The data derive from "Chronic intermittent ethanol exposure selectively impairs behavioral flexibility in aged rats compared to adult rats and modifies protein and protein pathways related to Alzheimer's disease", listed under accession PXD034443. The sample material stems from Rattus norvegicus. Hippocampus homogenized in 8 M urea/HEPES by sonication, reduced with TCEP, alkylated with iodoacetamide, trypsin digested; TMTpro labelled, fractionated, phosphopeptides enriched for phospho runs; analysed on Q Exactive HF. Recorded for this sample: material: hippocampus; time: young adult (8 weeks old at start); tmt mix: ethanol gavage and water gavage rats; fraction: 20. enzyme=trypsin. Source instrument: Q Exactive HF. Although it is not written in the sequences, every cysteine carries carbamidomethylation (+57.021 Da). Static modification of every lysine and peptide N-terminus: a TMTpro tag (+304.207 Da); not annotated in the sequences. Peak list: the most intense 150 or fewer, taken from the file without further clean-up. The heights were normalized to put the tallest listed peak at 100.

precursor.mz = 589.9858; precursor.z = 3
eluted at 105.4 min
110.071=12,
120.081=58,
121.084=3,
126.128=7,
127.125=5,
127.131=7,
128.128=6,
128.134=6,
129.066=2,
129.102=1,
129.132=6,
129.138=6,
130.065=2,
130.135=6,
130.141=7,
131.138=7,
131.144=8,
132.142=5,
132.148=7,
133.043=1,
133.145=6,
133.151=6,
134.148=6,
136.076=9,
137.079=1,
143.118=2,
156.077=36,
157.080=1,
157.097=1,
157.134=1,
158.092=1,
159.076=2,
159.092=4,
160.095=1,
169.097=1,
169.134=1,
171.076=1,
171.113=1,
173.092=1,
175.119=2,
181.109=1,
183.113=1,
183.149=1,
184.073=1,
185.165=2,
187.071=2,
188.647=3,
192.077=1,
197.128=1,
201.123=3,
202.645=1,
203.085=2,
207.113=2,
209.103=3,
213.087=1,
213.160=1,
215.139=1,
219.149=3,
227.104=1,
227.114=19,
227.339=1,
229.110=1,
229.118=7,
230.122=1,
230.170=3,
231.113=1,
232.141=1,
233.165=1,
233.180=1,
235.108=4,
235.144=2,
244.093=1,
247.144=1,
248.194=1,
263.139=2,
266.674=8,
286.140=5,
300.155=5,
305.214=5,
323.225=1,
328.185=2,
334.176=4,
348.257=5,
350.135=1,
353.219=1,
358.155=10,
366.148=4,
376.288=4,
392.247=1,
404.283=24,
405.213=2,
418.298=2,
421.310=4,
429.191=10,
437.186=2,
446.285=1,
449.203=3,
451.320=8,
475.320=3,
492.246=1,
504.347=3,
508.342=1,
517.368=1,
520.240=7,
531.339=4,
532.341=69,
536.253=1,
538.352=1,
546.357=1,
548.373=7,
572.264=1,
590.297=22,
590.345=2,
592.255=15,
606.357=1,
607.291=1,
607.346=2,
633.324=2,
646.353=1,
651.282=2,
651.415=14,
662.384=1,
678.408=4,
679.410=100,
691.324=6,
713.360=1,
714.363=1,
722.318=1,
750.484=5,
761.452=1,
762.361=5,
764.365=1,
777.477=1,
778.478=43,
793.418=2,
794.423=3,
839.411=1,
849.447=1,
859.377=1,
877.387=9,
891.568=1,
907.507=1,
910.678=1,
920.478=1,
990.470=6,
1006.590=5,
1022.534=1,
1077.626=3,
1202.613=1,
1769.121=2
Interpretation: VQFVIDAVYAMAH
Reliability: very strong, 99%
Calculated mass: 1766.9350 Da
Intensity explained: 81%
Peptide ends: one end was not made by the enzyme
Residues whose order the peaks leave open: none
Fragment ions:
679.410  b3
532.341  b2
120.081  imm. F
778.478  b4
156.077  y1
404.283  b1
227.114  y2
592.255  y5
651.415  a3
110.071  imm. H
358.155  y3
429.191  y4
136.076  imm. Y
877.387  y8
131.144  reporter
130.141  reporter
132.148  reporter
126.128  reporter
229.118  internal-ID
127.131  reporter
131.138  reporter
128.128  reporter
129.132  reporter
134.148  reporter
133.145  reporter
128.134  reporter
691.324  y6
990.470  y9
133.151  reporter
129.138  reporter
130.135  reporter
300.155  internal-IDA
127.125  reporter
305.214  whole tag
132.142  reporter
750.484  a4
762.361  y7
286.140  internal-DAV
1006.590  b6
235.108  internal-YA
334.176  internal-AVY
376.288  a1
366.148  internal-YAM
219.149  internal-FV-28
201.123  internal-ID-28
1077.626  b7
209.103  y2-18
449.203  internal-DAVY
121.084  imm. F iso1
504.347  a2
187.071  internal-DA
328.185  internal-VID
405.213  internal-AVYA
437.186  internal-YAMA
143.118  internal-AV-28
263.139  internal-VY
207.113  internal-YA-28
185.165  internal-VI-28
203.085  internal-AM
159.076  internal-DA-28
235.144  internal-VY-28
891.568  b5
662.384  b3-17
761.452  b4-17
247.144  internal-FV
213.160  internal-VI
157.080  y1 iso1
230.122  internal-ID iso1
171.113  internal-AV
137.079  imm. Y iso1
859.377  y8-18